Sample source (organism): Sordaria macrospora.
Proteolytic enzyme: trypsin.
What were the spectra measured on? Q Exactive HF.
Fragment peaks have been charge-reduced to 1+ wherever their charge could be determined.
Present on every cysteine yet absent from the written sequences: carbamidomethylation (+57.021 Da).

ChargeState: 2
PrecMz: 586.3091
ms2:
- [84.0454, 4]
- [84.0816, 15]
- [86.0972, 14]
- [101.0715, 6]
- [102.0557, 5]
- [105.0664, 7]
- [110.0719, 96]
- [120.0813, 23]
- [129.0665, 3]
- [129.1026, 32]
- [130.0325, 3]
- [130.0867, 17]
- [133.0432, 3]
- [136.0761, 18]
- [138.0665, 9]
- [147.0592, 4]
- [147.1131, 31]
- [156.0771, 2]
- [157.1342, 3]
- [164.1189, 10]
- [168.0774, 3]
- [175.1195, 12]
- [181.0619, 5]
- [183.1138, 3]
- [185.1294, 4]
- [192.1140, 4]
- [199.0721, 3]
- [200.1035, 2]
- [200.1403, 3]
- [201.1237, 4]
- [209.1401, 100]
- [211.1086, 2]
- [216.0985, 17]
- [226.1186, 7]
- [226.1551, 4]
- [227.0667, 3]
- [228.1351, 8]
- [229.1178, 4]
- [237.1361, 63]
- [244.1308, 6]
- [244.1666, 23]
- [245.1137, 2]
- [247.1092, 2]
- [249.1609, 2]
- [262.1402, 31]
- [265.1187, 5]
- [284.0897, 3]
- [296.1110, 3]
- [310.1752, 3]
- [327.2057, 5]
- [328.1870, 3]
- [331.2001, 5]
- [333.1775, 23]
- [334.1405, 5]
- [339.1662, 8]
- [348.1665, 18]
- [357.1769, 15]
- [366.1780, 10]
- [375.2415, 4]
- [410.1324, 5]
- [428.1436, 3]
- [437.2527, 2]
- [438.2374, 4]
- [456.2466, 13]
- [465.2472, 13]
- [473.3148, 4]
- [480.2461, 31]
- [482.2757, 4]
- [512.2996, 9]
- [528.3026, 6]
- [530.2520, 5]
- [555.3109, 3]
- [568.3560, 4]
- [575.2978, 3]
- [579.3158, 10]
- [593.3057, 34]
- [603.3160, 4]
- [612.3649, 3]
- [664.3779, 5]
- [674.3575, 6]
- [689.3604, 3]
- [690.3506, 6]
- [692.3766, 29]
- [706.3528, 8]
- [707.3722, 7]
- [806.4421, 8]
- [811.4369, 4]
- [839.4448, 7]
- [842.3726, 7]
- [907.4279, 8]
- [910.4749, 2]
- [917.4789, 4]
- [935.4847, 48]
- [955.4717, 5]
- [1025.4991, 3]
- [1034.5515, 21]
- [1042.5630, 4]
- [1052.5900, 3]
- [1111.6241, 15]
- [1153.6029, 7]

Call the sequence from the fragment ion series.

With a charge of 2+, the precursor at m/z 586.3091 amounts to 1170.604 Da as a neutral molecule.

y series, read from the C-terminus, beginning at water plus a proton (19.018):
y1 147.1131: +128.0953 = K
y2 262.1402: +115.0271 = D
y3 333.1775: +71.0373 = A
y4 480.2461: +147.0686 = F
y5 579.3158: +99.0697 = V
y6 707.3722: +128.0564 = Q
y7 806.4421: +99.0699 = V
y8 935.4847: +129.0426 = E
y9 1034.5515: +99.0668 = V
Taking the last y ion from MH+ leaves 137.06 = H

b ions in order from the N-terminus, measured from a proton (1.007):
b2 237.1361: +236.1288 = a gap, perhaps H + V
b3 366.1780: +129.0419 = E
b4 465.2472: +99.0692 = V
b5 593.3057: +128.0585 = Q
b6 692.3766: +99.0709 = V
b7 839.4448: +147.0682 = F
b8 910.4749: +71.0301 = A
b9 1025.4991: +115.0242 = D
Difference between MH+ less water and the last b ion: 128.10 = K

Peptide: HVEVQVFADK | calculated mass: 1170.603 Da.

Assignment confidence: 0.99
Interpreted peaks:
- immonium E-18, 84.0454
- immonium K-17, 84.0816
- immonium Q, 101.0715
- immonium E, 102.0557
- immonium H, 110.0719
- immonium F, 120.0813
- y1-18, 129.1026
- y1-17, 130.0867
- y1, 147.1131
- int. VQ-28, 200.1403
- int. VE-28, 201.1237
- a2, 209.1401
- int. VE-18, 211.1086
- int. VQ, 228.1351
- int. VE, 229.1178
- b2, 237.1361
- y2-18, 244.1308
- y2-17, 245.1137
- y2, 262.1402
- int. VEV-18, 310.1752
- int. VQV, 327.2057
- int. VEV, 328.1870
- y3, 333.1775
- int. FAD, 334.1405
- int. EVQ-18, 339.1662
- b3-18, 348.1665
- int. EVQ, 357.1769
- b3, 366.1780
- a4, 437.2527
- int. VEVQ, 456.2466
- b4, 465.2472
- y4, 480.2461
- b5-18, 575.2978
- y5, 579.3158
- b5, 593.3057
- a6, 664.3779
- b6-18, 674.3575
- y6-18, 689.3604
- y6-17, 690.3506
- b6, 692.3766
- y6, 707.3722
- y7, 806.4421
- b7, 839.4448
- b8, 910.4749
- y8-18, 917.4789
- y8, 935.4847
- b9, 1025.4991
- y9, 1034.5515